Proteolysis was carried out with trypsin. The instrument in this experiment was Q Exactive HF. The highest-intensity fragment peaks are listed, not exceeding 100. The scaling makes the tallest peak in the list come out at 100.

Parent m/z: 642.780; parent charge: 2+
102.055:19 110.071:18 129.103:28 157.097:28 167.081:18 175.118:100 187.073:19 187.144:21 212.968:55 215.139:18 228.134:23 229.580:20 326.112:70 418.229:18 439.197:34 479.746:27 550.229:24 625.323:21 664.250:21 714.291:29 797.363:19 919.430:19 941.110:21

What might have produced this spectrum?
EGPSSLM(+15.99)QLC(+47.98)R (0.90)

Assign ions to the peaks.
102.055 [a(1)], 175.118 [y(1)], 187.073 [b(2)], 326.112 [y(2)], 439.197 [y(3)], 550.229 [y(4)-NH3], 714.291 [y(5)]